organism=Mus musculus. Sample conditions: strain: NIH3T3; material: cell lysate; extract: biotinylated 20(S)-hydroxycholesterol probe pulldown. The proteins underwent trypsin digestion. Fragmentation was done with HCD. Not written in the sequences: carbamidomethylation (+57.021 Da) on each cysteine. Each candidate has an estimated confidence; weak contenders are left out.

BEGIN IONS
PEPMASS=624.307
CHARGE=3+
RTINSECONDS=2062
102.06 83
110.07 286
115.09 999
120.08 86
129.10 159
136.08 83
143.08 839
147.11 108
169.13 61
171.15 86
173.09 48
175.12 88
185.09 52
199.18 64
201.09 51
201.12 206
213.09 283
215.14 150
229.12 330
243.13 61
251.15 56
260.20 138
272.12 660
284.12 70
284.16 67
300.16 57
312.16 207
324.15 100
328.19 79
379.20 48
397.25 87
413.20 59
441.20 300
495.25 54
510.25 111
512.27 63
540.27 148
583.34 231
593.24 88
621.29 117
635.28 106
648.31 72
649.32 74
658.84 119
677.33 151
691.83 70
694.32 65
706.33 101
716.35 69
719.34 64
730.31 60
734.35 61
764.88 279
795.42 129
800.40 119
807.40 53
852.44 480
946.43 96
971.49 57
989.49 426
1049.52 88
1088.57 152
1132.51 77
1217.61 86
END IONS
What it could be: {"(+43.01)-VEAPDVEVHGPDWHLK": "leaning, 80%", "none of these": "doubtful, 20%"}
Assignments:
- 102.06: immonium E
- 110.07: immonium H
- 115.09: a_1
- 129.10: y_1-H2O
- 143.08: b_1
- 147.11: y_1
- 173.09: internal EA-CO
- 185.09: internal PD-CO
- 201.09: internal EA
- 201.12: internal VE-CO
- 213.09: internal PD
- 229.12: internal VE
- 251.15: internal HL
- 260.20: y_2
- 272.12: b_2
- 284.12: internal APD
- 312.16: internal PDV
- 324.15: internal WH
- 328.19: internal VEV
- 397.25: y_3
- 441.20: internal PDVE
- 495.25: y_8²⁺
- 510.25: y_13³⁺
- 540.27: internal PDVEV
- 583.34: y_4
- 658.84: y_11²⁺
- 677.33: internal PDVEVH
- 716.35: y_12²⁺
- 764.88: y_13²⁺
- 795.42: y_6
- 800.40: y_14²⁺
- 852.44: y_7
- 971.49: y_8-H2O
- 989.49: y_8
- 1088.57: y_9
- 1217.61: y_10